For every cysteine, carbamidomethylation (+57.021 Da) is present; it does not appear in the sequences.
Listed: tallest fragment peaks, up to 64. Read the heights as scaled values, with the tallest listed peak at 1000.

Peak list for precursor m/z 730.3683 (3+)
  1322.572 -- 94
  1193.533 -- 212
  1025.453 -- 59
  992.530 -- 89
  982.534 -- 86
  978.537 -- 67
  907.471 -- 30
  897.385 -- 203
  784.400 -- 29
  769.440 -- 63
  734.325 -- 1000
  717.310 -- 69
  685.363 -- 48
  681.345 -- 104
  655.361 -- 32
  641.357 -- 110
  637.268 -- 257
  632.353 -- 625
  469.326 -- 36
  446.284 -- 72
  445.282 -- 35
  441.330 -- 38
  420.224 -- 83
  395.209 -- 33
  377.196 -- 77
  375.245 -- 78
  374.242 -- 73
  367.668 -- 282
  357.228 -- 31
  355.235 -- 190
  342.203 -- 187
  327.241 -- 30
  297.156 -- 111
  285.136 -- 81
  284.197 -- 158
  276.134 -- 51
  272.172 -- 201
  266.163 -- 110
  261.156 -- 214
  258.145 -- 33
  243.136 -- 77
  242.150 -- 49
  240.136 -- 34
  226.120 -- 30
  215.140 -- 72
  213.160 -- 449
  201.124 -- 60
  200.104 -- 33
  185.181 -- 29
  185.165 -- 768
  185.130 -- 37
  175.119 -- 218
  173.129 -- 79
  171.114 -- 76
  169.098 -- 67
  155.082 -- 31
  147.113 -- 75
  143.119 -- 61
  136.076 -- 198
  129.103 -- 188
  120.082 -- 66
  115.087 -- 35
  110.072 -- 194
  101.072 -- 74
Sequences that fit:
1) VIELFHKEPAQYPGCSGTR, 0.99
PTMs: only the fixed ones
Calculated mass: 2188.0735 Da
Intensity explained: 61%
Bonds covered: 10 of 18
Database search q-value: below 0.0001
Neutral mass: 2188.083 Da
Residues whose order the peaks leave open: V1-I2, L4-K7, P9-A10, G14-C15, S16-T18
Fragment assignments: y7 734.325, a2 185.165, b2 213.160, y7++ 367.668, y6 637.268, y1 175.119, y11 1193.533, y8 897.385, Imm-Y 136.076, Imm-H 110.072, b3 342.203, internal PAQ 297.156, internal HK 266.163, y12 1322.572, y4 420.224, internal FH 285.136, internal IE 243.136, Imm-Q 101.072, internal IE-CO 215.140, y7-NH3 717.310, b8-H2O 978.537, internal PA 169.098, Imm-F 120.082, y9 1025.453, internal KE-H2O 240.136, internal AQ 200.104, internal KE 258.145, internal PG 155.082

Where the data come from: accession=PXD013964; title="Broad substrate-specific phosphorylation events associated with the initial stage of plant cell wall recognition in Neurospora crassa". The sample is from Neurospora crassa. Sample details: strain: FGSC 2489; genotype: wild type; medium: Vogel's salts, pre-grown on 2% sucrose; treatment: D-xylose; dose: 2 mM; time: 2 minute. Peptides were generated by digestion with trypsin. Run on Q Exactive.